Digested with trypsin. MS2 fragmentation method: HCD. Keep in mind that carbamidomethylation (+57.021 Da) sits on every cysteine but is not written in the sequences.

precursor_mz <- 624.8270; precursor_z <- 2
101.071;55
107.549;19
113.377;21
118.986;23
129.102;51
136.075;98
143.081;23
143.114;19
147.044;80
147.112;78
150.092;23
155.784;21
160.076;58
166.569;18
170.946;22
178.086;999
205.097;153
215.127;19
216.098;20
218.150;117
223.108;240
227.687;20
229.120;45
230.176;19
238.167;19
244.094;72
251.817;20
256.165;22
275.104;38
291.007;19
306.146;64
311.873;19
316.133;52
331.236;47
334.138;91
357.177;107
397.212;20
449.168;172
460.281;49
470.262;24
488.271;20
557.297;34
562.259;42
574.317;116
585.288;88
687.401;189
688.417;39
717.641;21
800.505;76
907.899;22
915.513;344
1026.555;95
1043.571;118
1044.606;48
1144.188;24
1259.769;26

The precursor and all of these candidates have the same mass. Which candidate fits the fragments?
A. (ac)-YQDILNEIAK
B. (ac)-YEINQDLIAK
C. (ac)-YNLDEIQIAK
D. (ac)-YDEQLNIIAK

Option A. Number of matched b and y ions: 11 for A, 6 for B, 4 for C and 4 for D.

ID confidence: very high, 99%
Fragment annotation: 147.11 [y1] | 218.15 [y2] | 331.24 [y3] | 460.28 [y4] | 574.32 [y5] | 687.40 [y6] | 915.51 [y8] | 1043.57 [y9] | 334.14 [b2] | 449.17 [b3] | 562.26 [b4] | 129.10 [y1-H2O] | 557.30 [y5-NH3] | 1026.56 [y9-NH3] | 316.13 [b2-H2O] | 178.09 [a1] | 306.15 [a2] | 216.10 [int. QD-CO] | 229.12 [int. DI] | 244.09 [int. QD] | 357.18 [int. QDI] | 470.26 [int. QDIL] | 101.07 [immonium Q] | 136.08 [immonium Y]